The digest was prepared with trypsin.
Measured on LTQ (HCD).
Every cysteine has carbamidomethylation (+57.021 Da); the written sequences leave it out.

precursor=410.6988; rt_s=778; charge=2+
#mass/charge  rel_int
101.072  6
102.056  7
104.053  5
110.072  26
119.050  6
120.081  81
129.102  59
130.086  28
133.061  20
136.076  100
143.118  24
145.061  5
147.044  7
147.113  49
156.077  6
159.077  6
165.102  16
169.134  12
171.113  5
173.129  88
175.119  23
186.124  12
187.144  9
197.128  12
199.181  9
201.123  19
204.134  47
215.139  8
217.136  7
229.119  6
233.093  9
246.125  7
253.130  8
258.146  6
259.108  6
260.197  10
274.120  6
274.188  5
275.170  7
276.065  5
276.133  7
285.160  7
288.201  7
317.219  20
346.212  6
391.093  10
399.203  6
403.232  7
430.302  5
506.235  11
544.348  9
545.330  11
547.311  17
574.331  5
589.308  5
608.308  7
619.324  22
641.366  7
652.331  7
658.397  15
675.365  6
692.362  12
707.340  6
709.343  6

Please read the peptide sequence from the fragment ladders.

The precursor sits at m/z 410.6988 with charge 2+, so the neutral mass is 819.383 Da.

y ladder from the C-terminus, baseline water + proton = 19.018:
y1 147.113: +128.095 = K
y2 204.134: +57.021 = G
y3 317.219: +113.085 = L/I
y4 430.302: +113.083 = L/I
y5 545.330: +115.028 = D
Remainder from the last y ion to MH+: 275.06 = a gap (could be C(+57.02) + D, in either order)

For the b series, read from the N-terminus and start from a proton (1.007):
b2 276.065: +275.058 = a gap (could be C(+57.02) + D, in either order)
b3 391.093: +115.028 = D

These singly charged ions give only part of the sequence: {275.058}DLLGK. Leu and Ile weigh the same, so both are written L.

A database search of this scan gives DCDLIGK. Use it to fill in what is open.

Gap 275.058 -> DC[Carbamidomethyl] (275.058)
The whole peptide comes to 819.380 Da, against 819.383 measured.

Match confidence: secure
Peak annotations: {"147.113": "y1", "204.134": "y2", "317.219": "y3", "430.302": "y4", "545.330": "y5", "276.065": "b2", "391.093": "b3", "129.102": "y1-H2O", "130.086": "y1-NH3", "186.124": "y2-H2O"}